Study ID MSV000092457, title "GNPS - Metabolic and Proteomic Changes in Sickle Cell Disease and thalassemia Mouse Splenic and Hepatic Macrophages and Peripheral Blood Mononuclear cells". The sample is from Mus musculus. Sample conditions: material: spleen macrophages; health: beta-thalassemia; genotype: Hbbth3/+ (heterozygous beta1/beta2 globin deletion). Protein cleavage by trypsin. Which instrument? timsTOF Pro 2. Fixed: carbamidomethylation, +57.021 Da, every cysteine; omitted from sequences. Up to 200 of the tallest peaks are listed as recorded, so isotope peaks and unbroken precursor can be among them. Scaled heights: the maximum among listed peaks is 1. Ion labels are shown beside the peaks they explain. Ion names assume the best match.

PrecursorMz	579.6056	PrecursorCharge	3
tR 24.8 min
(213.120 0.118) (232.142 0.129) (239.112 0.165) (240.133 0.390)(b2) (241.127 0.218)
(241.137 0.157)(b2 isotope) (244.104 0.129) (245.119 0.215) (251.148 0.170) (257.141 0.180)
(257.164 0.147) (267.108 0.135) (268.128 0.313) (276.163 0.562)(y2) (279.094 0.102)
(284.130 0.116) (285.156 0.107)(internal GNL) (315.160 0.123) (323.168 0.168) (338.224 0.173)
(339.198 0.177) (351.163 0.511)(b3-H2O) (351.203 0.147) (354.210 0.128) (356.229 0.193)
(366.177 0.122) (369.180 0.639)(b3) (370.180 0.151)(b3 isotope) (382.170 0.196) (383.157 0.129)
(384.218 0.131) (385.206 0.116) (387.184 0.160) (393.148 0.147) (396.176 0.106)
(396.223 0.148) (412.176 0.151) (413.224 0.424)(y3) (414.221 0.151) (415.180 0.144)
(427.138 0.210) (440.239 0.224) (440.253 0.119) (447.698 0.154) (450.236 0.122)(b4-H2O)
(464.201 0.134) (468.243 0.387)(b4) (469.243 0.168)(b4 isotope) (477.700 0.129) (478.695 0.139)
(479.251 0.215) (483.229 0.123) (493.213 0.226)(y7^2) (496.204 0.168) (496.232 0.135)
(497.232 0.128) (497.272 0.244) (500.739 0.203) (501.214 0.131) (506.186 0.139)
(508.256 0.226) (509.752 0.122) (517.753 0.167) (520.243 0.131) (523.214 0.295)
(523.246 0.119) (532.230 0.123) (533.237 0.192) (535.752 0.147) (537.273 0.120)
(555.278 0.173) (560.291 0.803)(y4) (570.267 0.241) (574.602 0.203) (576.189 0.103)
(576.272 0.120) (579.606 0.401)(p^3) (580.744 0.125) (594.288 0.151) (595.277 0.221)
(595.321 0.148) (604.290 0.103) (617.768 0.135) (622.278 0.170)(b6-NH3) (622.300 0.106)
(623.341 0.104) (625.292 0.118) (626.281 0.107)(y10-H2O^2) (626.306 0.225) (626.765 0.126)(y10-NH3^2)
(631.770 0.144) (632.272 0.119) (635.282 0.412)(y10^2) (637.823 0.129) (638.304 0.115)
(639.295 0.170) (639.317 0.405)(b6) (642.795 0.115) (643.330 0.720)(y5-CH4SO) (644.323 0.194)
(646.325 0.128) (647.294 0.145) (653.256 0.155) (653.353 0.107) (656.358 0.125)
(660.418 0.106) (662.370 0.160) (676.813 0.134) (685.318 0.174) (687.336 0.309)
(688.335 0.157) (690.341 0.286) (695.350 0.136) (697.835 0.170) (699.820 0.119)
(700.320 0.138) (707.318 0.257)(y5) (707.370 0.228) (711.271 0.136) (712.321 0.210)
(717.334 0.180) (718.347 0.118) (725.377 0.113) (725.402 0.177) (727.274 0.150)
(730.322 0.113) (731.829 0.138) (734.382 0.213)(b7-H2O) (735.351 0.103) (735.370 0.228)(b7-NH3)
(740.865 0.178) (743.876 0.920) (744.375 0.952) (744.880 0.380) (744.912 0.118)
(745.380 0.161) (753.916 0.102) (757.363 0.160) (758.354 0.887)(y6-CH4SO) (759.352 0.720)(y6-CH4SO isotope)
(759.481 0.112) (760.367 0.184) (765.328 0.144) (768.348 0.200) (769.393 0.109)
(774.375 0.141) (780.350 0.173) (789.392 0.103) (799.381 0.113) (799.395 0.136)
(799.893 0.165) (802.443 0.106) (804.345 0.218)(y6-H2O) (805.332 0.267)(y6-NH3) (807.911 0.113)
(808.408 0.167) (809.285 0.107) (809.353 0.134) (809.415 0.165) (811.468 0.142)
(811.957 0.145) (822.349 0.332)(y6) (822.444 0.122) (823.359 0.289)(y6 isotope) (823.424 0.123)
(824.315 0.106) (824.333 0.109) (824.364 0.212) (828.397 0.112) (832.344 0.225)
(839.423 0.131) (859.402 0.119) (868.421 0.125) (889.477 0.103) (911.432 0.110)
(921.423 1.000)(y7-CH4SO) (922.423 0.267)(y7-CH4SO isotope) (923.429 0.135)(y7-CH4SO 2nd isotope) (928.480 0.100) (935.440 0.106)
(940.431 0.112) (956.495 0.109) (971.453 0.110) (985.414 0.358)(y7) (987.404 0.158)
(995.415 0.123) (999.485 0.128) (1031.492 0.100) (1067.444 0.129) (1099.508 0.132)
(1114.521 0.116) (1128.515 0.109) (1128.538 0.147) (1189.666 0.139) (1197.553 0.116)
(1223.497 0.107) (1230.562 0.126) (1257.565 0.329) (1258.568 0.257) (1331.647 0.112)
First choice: [-18.0106]-EKEVGNLYDM[+15.9949]FHTR
Est. probability: 0.65
Precursor neutral mass: 1735.795 Da